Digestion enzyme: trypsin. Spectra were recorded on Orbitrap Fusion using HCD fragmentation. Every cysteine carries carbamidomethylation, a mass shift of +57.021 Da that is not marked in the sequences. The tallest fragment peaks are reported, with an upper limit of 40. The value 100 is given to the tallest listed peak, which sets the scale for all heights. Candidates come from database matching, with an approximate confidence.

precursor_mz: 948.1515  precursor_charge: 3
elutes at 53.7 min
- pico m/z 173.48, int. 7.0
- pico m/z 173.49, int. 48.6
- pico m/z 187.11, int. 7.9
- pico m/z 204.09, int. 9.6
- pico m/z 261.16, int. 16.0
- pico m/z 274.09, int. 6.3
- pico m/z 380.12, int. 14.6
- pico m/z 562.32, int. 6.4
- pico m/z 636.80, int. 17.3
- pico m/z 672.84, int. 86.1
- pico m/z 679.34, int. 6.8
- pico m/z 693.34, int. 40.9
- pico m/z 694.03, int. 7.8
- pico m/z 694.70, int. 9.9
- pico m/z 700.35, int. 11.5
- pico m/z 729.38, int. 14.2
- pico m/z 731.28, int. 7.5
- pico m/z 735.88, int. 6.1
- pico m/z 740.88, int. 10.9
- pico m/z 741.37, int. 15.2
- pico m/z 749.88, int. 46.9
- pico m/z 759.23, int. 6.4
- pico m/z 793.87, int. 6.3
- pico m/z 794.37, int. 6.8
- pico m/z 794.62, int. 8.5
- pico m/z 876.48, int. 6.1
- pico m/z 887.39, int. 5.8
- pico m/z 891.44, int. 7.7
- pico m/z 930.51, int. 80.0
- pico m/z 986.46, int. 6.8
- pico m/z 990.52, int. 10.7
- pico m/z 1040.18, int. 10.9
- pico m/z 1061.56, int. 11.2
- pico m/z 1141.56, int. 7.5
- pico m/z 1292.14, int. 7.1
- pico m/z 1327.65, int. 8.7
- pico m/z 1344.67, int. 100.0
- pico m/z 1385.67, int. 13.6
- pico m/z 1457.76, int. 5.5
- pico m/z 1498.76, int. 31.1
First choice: TKN[Ammonia-loss]GDSGMLVNTALLPDAANSNITSIGGK
Match probability: 35%
Not ruled out: none close
Marked peaks: y2-NH3 = 187.11; y3 = 261.16; y6 = 562.32; b13^2+ = 636.80; y14^2+ = 672.84; b14^2+ = 693.34; y15^2+ = 729.38; b15-H2O^2+ = 740.88; b15-NH3^2+ = 741.37; b15^2+ = 749.88; y9 = 876.48; b9 = 887.39; b18^2+ = 891.44; b10 = 986.46; y10 = 990.52; y11 = 1061.56; y14-NH3 = 1327.65; y14 = 1344.67; b14 = 1385.67; y15 = 1457.76; b15 = 1498.76